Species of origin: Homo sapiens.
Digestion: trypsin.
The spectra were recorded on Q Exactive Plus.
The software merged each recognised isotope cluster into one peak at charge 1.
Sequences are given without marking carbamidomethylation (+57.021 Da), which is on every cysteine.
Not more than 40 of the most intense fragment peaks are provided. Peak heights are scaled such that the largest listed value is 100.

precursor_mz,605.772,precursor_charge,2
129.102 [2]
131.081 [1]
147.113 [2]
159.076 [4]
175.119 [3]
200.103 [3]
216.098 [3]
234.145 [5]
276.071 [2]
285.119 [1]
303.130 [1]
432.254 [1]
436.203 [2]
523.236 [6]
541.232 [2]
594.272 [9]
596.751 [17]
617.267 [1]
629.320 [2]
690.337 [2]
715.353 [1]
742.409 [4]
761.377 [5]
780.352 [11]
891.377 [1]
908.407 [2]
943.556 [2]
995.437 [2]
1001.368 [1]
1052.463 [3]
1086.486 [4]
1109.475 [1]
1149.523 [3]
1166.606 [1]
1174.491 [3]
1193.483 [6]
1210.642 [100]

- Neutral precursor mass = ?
  1209.529 Da, calculated as (m/z − 1.00728) × 2.

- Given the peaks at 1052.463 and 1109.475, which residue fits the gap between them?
  That is a gap of 57.012, so it matches glycine (G) (residue mass 57.021).

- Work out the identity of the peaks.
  [(147.113, "y1 +K"), (234.145, "y2 +S"), (436.203, "y4 +SD"), (523.236, "y5 +S"), (594.272, "y6 +A"), (780.352, "y7 +W"), (908.407, "y8 +Q"), (995.437, "y9 +S"), (1052.463, "y10 +G"), (1109.475, "y11 +G"), (159.076, "b2 +TG"), (216.098, "b3 +G"), (303.130, "b4 +S"), (617.267, "b6 +QW"), (129.102, "y1-H2O"), (891.377, "y8-NH3"), (285.119, "b4-H2O"), (131.081, "a2")]

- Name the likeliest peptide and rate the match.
  TGGSQWASSDSK (99%)

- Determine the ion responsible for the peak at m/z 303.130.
  That's b4 at m/z 303.130, in other words the first 4 residues (TGGS), charge 1+.

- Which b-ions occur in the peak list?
  b2, b3, b4 and b6.